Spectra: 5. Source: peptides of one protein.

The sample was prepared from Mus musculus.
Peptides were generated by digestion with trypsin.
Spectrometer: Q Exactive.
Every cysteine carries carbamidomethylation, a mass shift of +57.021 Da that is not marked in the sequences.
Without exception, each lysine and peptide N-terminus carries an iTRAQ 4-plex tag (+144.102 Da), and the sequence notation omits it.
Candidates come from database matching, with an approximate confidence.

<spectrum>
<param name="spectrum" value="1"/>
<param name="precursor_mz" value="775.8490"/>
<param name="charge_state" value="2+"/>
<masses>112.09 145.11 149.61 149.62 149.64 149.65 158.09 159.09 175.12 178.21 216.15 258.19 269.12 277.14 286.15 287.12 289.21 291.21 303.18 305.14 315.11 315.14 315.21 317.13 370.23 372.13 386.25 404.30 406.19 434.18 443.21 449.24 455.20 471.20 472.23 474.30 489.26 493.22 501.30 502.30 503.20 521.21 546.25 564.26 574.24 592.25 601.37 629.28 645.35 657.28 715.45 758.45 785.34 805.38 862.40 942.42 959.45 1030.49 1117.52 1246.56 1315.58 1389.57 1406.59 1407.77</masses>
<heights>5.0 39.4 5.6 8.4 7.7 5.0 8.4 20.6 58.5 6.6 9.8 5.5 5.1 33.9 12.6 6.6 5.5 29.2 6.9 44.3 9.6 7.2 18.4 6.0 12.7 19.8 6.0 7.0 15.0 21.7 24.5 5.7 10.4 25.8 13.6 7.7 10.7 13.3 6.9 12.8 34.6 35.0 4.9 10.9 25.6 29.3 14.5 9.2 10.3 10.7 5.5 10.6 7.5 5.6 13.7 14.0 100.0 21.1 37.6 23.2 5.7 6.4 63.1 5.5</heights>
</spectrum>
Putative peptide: CESAPGCGVWQR (0.99)
Assigned peaks:
959.45: y8
175.12: y1
305.14: b1
145.11: whole tag
1117.52: y10
521.21: b3
503.20: b3-H2O
277.14: a1
592.25: b4
471.20: internal PGCGV
574.24: b4-H2O
1246.56: y11
434.18: b2
1030.49: y9
159.09: W immonium
372.13: internal PGCG
406.19: a2
942.42: y8-NH3
862.40: y7
472.23: y3-NH3
493.22: a3
286.15: y2-NH3
564.26: a4
489.26: y3
657.28: internal PGCGVW
645.35: y5
315.11: internal PGC
158.09: y1-NH3
315.14: internal WQ
303.18: y2
317.13: internal CGV
805.38: y6
112.09: R-NH3 immonium

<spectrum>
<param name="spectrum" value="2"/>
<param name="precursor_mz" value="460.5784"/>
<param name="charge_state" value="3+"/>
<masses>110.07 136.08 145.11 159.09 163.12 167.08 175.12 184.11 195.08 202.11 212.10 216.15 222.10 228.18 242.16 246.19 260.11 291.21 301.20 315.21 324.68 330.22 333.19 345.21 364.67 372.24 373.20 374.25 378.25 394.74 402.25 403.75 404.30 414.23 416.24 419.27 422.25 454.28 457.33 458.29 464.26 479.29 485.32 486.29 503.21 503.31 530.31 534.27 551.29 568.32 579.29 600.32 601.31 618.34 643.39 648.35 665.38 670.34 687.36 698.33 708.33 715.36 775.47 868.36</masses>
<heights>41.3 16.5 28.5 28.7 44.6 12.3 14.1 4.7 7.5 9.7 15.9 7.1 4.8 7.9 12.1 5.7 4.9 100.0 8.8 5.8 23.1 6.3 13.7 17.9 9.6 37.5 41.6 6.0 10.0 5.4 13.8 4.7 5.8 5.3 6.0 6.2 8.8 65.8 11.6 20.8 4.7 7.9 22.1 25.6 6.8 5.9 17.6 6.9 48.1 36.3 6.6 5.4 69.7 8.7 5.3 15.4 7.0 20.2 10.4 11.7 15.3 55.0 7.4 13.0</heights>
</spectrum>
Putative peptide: PMIDNPNYK (0.99)
Assigned peaks:
291.21: y1
601.31: b4
454.28: y2
715.36: b5
551.29: y3-NH3
373.20: b2
568.32: y3
145.11: whole tag
486.29: b3
324.68: y4-NH3(2+)
458.29: a3
345.21: a2
136.08: Y immonium
212.10: internal NP
648.35: y4-NH3
333.19: y4(2+)
242.16: b1
698.33: b5-NH3
687.36: a5
665.38: y4
184.11: internal NP-CO

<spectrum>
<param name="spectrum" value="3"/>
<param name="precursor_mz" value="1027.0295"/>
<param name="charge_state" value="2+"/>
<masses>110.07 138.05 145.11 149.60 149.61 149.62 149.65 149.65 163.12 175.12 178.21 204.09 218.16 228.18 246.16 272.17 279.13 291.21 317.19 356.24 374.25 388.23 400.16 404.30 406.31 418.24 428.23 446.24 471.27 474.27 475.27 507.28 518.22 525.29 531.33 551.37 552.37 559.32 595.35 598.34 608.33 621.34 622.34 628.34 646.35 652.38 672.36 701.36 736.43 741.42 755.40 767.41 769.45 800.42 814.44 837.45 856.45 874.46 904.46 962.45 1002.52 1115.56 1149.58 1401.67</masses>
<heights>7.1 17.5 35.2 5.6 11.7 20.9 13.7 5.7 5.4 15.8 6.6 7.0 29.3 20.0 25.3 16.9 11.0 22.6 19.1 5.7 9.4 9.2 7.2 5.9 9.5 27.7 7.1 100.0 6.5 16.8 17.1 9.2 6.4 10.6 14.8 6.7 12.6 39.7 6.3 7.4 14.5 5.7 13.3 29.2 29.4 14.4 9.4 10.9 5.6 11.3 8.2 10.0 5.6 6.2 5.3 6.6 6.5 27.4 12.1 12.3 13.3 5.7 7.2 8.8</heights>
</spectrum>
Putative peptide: TAELSLDQFHDKTPY (0.99)
Assigned peaks:
446.24: b3
559.32: b4
145.11: whole tag
646.35: b5
218.16: a1
628.34: b5-H2O
418.24: a3
874.46: b7
246.16: b1
317.19: b2
531.33: a4
652.38: y4
1002.52: b8
904.46: y6
741.42: b6-H2O
279.13: y2
525.29: internal HDK
767.41: y5
672.36: internal FHDK
374.25: internal KT
388.23: internal DK
1401.67: b11
1149.58: b9
400.16: internal FHD
428.23: b3-H2O
110.07: H immonium
837.45: b12(2+)
856.45: b7-H2O
356.24: internal KT-H2O

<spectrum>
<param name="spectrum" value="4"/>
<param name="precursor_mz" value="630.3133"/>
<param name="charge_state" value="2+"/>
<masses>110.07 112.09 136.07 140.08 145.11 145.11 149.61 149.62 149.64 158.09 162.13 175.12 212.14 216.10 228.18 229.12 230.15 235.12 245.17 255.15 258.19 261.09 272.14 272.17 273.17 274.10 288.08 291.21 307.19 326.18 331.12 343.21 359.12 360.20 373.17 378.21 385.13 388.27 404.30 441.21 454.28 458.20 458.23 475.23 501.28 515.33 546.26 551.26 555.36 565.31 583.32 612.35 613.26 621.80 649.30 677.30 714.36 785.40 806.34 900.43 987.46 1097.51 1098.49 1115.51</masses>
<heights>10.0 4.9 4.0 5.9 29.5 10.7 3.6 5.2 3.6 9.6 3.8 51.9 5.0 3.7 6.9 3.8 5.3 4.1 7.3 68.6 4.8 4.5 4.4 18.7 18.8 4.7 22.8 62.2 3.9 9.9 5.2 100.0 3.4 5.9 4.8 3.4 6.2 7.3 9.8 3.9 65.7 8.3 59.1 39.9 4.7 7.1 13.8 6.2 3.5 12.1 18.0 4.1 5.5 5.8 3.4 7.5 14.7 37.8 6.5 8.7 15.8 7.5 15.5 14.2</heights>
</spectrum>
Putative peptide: QSN(+0.98)AMEYK (0.99)
Assigned peaks:
454.28: y2
291.21: y1
475.23: b3
785.40: y5
145.11: whole tag
273.17: b1
583.32: y3
987.46: y7
714.36: y4
546.26: b4
565.31: y3-H2O
900.43: y6
458.20: b3-NH3
677.30: b5
245.17: a1
806.34: b6
360.20: b2
621.80: p-NH3(2+)
274.10: internal SN(+0.98)A
136.07: Y immonium

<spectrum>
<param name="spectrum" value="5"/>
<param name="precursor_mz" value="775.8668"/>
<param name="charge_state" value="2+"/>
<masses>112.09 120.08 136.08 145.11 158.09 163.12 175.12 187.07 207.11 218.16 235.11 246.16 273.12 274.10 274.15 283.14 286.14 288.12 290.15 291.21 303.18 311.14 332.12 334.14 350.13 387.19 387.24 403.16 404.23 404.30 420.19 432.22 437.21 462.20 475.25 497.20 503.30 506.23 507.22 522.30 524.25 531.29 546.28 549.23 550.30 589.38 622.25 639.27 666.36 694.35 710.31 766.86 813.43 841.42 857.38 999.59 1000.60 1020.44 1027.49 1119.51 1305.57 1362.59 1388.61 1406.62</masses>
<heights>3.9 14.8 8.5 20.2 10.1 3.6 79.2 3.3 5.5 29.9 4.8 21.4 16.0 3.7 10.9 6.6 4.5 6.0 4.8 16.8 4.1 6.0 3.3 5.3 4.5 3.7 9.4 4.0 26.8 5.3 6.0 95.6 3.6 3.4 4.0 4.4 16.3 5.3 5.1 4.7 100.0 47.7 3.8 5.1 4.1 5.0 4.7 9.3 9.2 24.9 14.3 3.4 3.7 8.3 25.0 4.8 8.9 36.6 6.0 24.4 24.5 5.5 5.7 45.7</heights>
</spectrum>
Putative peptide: TGEVYFADSFDR (0.99)
Assigned peaks:
524.25: y4
432.22: b3
175.12: y1
531.29: b4
1020.44: y8
218.16: a1
404.23: a3
857.38: y7
694.35: b5
1305.57: y11
1119.51: y9
246.16: b1
145.11: whole tag
503.30: a4
273.12: y2-NH3
120.08: F immonium
710.31: y6
158.09: y1-NH3
639.27: y5
666.36: a5
136.08: Y immonium
841.42: b6
283.14: internal YF-CO
420.19: y3-NH3
1027.49: b8
311.14: internal YF
207.11: internal SF-CO
334.14: internal FAD
506.23: y4-H2O
507.22: y4-NH3
235.11: internal SF
290.15: y2
622.25: y5-NH3
286.14: internal GEV
350.13: internal DSF
497.20: internal YFAD
303.18: b2
112.09: R-NH3 immonium
813.43: a6
274.10: internal ADS
437.21: y3
766.86: p-H2O(2+)
332.12: internal DSF-H2O
187.07: internal GE

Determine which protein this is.
Calnexin (Canx, P35564).

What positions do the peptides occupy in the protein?
TGEVYFADSFDR (67-78), TAELSLDQFHDKTPY (172-186), CESAPGCGVWQR (361-372), PMIDNPNYK (373-381), QSNAMEYK (509-516).

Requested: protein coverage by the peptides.
56 of 591 amino acid residues (9%).